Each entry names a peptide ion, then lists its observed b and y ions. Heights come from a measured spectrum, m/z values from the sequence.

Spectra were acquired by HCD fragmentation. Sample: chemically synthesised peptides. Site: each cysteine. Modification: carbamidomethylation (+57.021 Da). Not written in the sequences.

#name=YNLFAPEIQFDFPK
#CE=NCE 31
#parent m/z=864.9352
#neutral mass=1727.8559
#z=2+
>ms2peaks
147.1128: 2% (y1)
244.1656: 11% (y2)
278.1135: 100% (b2)
391.1976: 31% (b3)
506.2609: 7% (y4)
538.2660: 3% (b4)
560.7873: 12% (y9²⁺)
596.3058: 2% (y10²⁺)
609.3031: 7% (b5)
653.3293: 11% (y5)
781.3879: 10% (y6)
894.4720: 10% (y7)
1023.5146: 5% (y8)
1120.5674: 99% (y9)
1191.6045: 40% (y10)
1338.6729: 23% (y11)
1451.7570: 6% (y12)
END

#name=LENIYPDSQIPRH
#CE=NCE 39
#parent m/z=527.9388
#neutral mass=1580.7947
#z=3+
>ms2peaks
156.0768: 27% (y1)
205.1190: 4% (y3²⁺)
243.1339: 53% (b2)
312.1779: 5% (y2)
357.1768: 49% (b3)
369.2063: 2% (y6²⁺)
409.2306: 100% (y3)
426.7198: 2% (y7²⁺)
470.2609: 5% (b4)
475.2462: 25% (y8²⁺)
522.3147: 23% (y4)
556.7778: 7% (y9²⁺)
650.3733: 10% (y5)
737.4053: 44% (y6)
852.4323: 26% (y7)
949.4850: 55% (y8)
1112.5483: 11% (y9)
END

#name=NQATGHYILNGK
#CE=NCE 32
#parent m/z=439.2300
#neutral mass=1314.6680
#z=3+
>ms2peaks
147.1128: 25% (y1)
204.1343: 77% (y2)
216.1343: 3% (y4²⁺)
243.1088: 32% (b2)
305.1406: 2% (b6²⁺)
314.1459: 6% (b3)
318.1772: 84% (y3)
354.2080: 5% (y6²⁺)
422.7374: 85% (y7²⁺)
431.2613: 100% (y4)
451.2481: 62% (y8²⁺)
501.7720: 82% (y9²⁺)
537.2905: 36% (y10²⁺)
544.3453: 66% (y5)
609.2739: 3% (b6)
707.4086: 81% (y6)
844.4676: 8% (y7)
901.4890: 10% (y8)
1002.5367: 3% (y9)
END

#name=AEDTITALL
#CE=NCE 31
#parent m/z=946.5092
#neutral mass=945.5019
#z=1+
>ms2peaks
201.0870: 46% (b2)
245.1860: 18% (y2)
316.1139: 43% (b3)
417.1616: 100% (b4)
417.2708: 4% (y4)
530.2457: 24% (b5)
631.2933: 24% (b6)
702.3304: 37% (b7)
815.4146: 17% (b8)
END

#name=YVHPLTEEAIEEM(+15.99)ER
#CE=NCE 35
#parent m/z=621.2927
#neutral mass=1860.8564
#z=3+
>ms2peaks
175.1190: 22% (y1)
263.1390: 2% (b2)
304.1616: 15% (y2)
400.1979: 69% (b3)
420.7162: 3% (b7²⁺)
451.1969: 15% (y3)
485.2375: 6% (b8²⁺)
497.2507: 3% (b4)
520.7560: 2% (b9²⁺)
580.2396: 45% (y4)
610.3348: 14% (b5)
709.2821: 100% (y5)
822.3662: 30% (y6)
840.4250: 23% (b7)
893.4033: 9% (y7)
969.4677: 45% (b8)
1040.5048: 41% (b9)
1153.5887: 2% (b10)
END